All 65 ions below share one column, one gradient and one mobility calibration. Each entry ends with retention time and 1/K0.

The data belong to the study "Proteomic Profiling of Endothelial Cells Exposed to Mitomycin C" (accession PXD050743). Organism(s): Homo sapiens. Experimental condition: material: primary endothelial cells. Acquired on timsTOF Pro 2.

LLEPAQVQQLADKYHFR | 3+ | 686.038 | 42.8 min | 0.930
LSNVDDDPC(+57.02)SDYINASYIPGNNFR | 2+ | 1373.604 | 43.4 min | 1.334
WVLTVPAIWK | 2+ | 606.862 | 59.7 min | 0.912
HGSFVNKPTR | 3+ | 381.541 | 6.7 min | 0.757
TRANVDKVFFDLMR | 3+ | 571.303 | 43.9 min | 0.876
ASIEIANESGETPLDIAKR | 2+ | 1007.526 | 34.8 min | 1.217
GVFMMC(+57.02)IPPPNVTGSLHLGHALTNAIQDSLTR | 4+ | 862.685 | 60.3 min | 1.121
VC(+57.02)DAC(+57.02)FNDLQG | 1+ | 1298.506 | 25.2 min | 1.540
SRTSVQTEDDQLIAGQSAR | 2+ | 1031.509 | 16.1 min | 1.168
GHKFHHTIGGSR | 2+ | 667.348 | 5.4 min | 0.949
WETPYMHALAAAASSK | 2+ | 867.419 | 39.0 min | 1.105
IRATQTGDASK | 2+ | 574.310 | 5.6 min | 0.890
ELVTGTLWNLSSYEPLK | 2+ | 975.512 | 58.5 min | 1.184
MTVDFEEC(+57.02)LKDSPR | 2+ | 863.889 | 32.3 min | 1.160
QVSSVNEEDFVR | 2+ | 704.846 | 21.4 min | 0.983
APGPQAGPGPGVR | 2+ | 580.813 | 10.7 min | 0.888
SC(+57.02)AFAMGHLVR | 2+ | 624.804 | 24.9 min | 1.001
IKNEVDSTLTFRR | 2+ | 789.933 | 18.5 min | 1.079
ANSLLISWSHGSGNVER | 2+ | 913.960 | 33.0 min | 1.173
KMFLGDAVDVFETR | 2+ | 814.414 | 48.6 min | 1.075
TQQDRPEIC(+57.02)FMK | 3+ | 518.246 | 23.9 min | 0.764
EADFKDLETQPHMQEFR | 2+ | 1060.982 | 29.1 min | 1.202
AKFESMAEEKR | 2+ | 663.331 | 8.6 min | 0.967
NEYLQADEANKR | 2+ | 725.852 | 9.9 min | 1.032
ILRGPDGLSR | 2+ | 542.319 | 14.3 min | 0.895
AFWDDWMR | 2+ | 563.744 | 53.1 min | 0.889
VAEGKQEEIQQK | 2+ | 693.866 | 6.5 min | 1.005
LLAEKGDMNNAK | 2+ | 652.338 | 9.4 min | 0.989
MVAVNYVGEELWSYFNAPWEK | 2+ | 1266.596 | 63.2 min | 1.324
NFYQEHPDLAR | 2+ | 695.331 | 17.5 min | 1.003
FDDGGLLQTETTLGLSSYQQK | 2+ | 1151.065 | 49.3 min | 1.266
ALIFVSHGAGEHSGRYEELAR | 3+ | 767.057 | 23.2 min | 1.018
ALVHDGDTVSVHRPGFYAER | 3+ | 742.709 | 19.4 min | 0.989
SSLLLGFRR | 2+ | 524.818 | 29.9 min | 0.894
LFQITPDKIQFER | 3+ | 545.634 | 42.6 min | 0.807
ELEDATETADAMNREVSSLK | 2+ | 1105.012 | 35.4 min | 1.268
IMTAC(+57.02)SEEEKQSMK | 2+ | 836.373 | 9.8 min | 1.092
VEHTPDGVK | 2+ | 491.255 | 6.6 min | 0.854
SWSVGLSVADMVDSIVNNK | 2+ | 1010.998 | 62.5 min | 1.213
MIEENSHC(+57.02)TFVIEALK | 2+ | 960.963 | 38.3 min | 1.203
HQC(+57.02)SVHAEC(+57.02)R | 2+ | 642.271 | 5.2 min | 0.926
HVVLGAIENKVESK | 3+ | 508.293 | 19.4 min | 0.846
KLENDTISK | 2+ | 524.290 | 7.4 min | 0.861
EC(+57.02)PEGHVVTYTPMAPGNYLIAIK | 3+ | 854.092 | 50.3 min | 1.085
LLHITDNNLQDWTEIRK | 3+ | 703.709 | 40.0 min | 0.933
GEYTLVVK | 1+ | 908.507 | 18.6 min | 1.099
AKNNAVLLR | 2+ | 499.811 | 11.3 min | 0.848
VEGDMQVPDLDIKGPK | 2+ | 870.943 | 33.7 min | 1.140
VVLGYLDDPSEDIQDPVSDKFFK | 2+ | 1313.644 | 53.5 min | 1.381
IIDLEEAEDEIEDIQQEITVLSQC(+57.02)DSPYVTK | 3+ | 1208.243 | 63.9 min | 1.163
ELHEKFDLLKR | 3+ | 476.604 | 20.3 min | 0.754
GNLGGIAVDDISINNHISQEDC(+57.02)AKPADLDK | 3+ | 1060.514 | 38.2 min | 1.161
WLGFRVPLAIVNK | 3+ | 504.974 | 55.3 min | 0.767
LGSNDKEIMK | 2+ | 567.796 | 9.6 min | 0.904
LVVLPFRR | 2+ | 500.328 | 32.3 min | 0.878
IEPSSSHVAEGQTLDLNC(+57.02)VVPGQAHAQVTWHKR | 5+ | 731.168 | 31.3 min | 0.964
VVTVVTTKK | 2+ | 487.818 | 9.2 min | 0.842
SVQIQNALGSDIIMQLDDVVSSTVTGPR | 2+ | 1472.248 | 63.7 min | 1.462
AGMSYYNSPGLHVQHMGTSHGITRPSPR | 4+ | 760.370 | 20.2 min | 0.986
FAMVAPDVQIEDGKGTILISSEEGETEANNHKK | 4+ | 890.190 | 42.9 min | 1.104
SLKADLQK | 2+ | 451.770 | 9.0 min | 0.814
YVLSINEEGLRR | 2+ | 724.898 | 27.7 min | 1.059
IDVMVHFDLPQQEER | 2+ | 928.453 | 44.1 min | 1.131
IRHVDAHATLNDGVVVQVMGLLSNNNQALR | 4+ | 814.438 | 56.4 min | 1.075
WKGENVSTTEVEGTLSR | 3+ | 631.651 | 23.6 min | 0.849